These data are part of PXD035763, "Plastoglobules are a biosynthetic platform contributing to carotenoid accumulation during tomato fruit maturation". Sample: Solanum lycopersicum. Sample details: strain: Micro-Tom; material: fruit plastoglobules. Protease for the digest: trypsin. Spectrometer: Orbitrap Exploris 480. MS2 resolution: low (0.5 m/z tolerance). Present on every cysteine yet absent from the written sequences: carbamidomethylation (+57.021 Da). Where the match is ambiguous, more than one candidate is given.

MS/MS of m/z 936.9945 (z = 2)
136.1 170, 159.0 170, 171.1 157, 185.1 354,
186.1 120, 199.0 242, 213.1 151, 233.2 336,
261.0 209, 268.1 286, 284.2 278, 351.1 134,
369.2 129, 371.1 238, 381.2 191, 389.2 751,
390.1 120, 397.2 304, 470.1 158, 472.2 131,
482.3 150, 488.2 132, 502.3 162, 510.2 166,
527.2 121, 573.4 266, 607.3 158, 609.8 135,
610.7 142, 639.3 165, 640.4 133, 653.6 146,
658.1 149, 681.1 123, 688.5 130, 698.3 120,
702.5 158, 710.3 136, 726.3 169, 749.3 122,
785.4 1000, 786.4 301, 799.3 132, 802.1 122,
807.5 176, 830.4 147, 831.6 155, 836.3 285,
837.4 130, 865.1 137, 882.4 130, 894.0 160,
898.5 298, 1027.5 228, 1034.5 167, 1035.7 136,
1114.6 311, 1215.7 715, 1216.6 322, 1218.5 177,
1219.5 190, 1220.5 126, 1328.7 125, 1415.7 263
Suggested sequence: SATPTSITSEIPDALLEK
How sure: 0.99
Other possibilities: nothing close
Mass error: +0.9 ppm
Intensity explained: 40%
Cleavages seen: 13 of 17
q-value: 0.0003
Precursor neutral mass: 1871.974 Da
Order not fixed by the main ion series: S1-A2, P4-T5, L16-K18
Interpreted peaks: 159.0 = b2, 389.2 = y3, 390.1 = y3 isotope, 502.3 = y4, 527.2 = b6-H2O, 573.4 = y5, 688.5 = y6, 785.4 = y7, 786.4 = y7 isotope, 807.5 = y15++, 898.5 = y8, 1027.5 = y9, 1114.6 = y10, 1215.7 = y11, 1216.6 = y11 isotope, 1328.7 = y12, 1415.7 = y13